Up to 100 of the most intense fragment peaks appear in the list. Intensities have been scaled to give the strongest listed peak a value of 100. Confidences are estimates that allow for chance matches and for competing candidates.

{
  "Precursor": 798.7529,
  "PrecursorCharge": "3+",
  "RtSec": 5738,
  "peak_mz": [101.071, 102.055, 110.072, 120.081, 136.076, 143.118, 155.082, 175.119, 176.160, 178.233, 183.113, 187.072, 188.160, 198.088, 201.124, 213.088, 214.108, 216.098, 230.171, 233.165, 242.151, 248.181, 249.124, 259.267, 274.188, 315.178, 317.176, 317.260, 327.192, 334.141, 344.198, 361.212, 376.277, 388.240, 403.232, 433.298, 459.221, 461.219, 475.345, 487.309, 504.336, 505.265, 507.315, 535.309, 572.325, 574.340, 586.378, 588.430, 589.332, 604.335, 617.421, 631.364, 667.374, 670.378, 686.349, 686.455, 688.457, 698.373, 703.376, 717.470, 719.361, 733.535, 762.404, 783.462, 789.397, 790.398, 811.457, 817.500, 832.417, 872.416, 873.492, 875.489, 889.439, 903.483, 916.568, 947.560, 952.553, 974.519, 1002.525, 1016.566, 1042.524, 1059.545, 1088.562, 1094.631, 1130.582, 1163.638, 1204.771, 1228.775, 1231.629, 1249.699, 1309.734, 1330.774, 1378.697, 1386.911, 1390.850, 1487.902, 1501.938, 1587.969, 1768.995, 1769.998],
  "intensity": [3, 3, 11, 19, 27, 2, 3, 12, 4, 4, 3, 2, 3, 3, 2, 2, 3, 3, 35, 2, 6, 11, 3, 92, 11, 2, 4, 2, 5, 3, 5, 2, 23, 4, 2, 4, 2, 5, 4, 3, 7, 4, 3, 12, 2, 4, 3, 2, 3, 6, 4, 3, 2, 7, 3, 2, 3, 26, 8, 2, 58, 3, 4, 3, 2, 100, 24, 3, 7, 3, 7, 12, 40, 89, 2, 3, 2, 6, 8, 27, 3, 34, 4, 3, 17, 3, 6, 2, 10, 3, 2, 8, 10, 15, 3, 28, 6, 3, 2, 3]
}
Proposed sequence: [TMT6plex]-MSGVDAIIFTAGIGENSVEVR, almost certain, 99%
Mods: a TMT 6/10/11-plex tag on the N-terminus | Formula: C101[13C]4H173N26[15N]O34S | Explained intensity: 53% | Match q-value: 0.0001 | From protein: Acetate kinase (ackA, P37877) | Order taken from the database: S2-G3, S17-V18
Peak labels: 175.119 = y1 | 274.188 = y2 | 403.232 = y3 | 589.332 = y5 | 703.376 = y6 | 832.417 = y7 | 889.439 = y8 | 1002.525 = y9 | 1059.545 = y10 | 1130.582 = y11 | 1231.629 = y12 | 1378.697 = y13 | 361.212 = b1 | 505.265 = b3 | 604.335 = b4 | 719.361 = b5 | 790.398 = b6 | 903.483 = b7 | 1016.566 = b8 | 1163.638 = b9 | 686.349 = y6-NH3 | 872.416 = y8-NH3 | 1042.524 = y10-NH3 | 762.404 = a6 | 875.489 = a7 | 187.072 = int. DA | 242.151 = int. AGI | 249.124 = int. FT | 102.055 = imm E | 120.081 = imm F | 230.171 = cleaved tag

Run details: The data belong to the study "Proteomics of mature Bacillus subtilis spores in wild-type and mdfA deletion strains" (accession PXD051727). The sample originates from Bacillus subtilis PY79. Sample conditions: strain: PY79; material: mature spores; extract: high pH reversed-phase peptide fraction; fraction: 5. The peptides result from digestion with trypsin. Acquisition instrument: Orbitrap Fusion.